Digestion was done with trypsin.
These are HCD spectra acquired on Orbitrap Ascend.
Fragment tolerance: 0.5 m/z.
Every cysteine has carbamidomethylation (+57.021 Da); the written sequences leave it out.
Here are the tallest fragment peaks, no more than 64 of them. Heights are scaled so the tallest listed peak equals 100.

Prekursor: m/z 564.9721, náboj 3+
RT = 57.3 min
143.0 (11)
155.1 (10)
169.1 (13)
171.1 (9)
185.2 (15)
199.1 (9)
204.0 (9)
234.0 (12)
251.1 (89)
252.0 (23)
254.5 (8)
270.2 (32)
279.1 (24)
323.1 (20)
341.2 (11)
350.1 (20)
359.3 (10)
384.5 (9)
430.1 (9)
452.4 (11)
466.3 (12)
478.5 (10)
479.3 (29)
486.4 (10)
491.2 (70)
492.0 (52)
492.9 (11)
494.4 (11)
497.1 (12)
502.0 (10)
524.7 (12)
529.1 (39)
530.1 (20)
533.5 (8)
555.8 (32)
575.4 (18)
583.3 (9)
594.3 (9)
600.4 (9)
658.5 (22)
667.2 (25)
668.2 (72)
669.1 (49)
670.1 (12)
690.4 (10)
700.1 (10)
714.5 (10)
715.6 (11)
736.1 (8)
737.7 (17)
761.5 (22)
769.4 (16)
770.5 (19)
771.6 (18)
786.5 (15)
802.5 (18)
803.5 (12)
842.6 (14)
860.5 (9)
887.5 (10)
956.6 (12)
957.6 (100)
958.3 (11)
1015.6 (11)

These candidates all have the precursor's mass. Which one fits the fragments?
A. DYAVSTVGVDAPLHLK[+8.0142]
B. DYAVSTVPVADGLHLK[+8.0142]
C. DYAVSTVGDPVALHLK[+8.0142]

B fits best.

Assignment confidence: 0.99
Fragment assignments: 155.1 -> y1 | 575.4 -> y5 | 690.4 -> y6 | 761.5 -> y7 | 860.5 -> y8 | 957.6 -> y9 | 479.3 -> y9(2+) | 529.1 -> y10(2+) | 279.1 -> b2 | 350.1 -> b3 | 251.1 -> a2